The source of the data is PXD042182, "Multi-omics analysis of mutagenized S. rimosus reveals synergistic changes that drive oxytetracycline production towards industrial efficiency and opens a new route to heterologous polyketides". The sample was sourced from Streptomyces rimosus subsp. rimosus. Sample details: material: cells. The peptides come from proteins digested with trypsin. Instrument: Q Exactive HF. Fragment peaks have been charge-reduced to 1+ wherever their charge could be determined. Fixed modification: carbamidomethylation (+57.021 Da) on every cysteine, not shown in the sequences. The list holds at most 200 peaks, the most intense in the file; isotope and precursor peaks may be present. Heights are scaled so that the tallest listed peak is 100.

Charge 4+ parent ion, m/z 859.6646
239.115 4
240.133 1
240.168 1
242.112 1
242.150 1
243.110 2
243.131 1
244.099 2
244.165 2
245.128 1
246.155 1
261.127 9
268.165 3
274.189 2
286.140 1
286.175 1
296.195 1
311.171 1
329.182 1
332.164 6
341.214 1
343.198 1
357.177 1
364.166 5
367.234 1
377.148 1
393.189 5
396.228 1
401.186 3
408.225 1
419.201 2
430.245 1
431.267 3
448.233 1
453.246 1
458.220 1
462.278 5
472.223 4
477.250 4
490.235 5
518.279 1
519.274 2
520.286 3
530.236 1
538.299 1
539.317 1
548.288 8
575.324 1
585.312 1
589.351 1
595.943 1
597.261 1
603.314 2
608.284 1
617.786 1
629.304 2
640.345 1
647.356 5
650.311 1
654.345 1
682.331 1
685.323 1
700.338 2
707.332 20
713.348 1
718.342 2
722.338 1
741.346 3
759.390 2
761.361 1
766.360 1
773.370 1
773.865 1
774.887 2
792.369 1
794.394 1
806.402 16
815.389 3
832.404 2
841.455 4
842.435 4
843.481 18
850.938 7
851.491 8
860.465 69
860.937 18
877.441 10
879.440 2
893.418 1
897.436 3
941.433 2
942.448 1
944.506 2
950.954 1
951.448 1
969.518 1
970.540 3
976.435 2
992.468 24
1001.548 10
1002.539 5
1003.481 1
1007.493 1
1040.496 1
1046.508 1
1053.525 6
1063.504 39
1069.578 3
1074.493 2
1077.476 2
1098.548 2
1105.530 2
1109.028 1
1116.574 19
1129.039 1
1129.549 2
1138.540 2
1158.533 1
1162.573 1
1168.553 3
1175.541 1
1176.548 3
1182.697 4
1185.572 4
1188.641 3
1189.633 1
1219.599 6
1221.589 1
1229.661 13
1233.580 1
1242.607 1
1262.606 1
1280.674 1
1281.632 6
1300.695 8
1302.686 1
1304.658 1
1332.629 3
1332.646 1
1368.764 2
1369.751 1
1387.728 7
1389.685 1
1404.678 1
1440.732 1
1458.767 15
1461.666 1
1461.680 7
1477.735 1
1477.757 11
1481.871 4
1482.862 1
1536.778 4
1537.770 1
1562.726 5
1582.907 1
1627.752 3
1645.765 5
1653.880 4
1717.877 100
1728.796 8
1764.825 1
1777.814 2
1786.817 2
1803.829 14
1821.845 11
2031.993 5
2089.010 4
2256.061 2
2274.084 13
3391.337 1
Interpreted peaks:
ion	m/z
y2 +AR	246.155
y4 +MA	448.233
y5 +A	519.274
y6 +M	650.311
y7 +G	707.332
y8 +V	806.402
y9 +A	877.441
y10 +N[Deamidated]	992.468
y11 +A	1063.504
y12 +V	1162.573
y13 +G	1219.599
y15 +GQ	1404.678
y16++ +L	759.390
b4	393.189
b5 +P	490.235
b9	976.435
b10 +T	1077.476
b11 +V	1176.548
b12 +G	1233.580
b13 +V	1332.629
b14 +E	1461.680
b15 +T	1562.726
b16++ +T	832.404
b17 +T	1764.825
b18 +G	1821.845
b20 +PL	2031.993
b21 +G	2089.010
b22++ +Q	1109.028
b23 +G	2274.084
b25+++ +VA	815.389
b32+++	1040.496
b5-H2O	472.223
b10-H2O++	530.236
b11-H2O	1158.533
b12-H2O++	608.284
b14-H2O++	722.338
b16-H2O	1645.765
b18-H2O	1803.829
b19-H2O++	950.954
b20-H2O++	1007.493
b23-H2O	2256.061
b23-NH3++	1129.039
int. GQG	243.110
int. GPL	268.165
int. GVE	286.140
int. TTGP	357.177
int. HPE	364.166
int. PLGQ	396.228
int. PLGQG	453.246
b19-H2O++ isotope	951.448
b23-NH3++ isotope	1129.549
Top hit: TPGHPEYGHTVGVETTTGPLGQGVAN[Deamidated]AVGMAMAAR (confidence 0.99)
PTMs: deamidation on N26; Formula: C146H231N43O49S2; Calculated mass: 3434.6347 Da; Intensity explained: 32%; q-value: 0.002; From protein: Transketolase (tkt, A0ABY3Z9W4); Location: 109-143; Organism: Streptomyces rimosus; Residues whose order the peaks leave open: T1-H4, E6-H9, A34-R35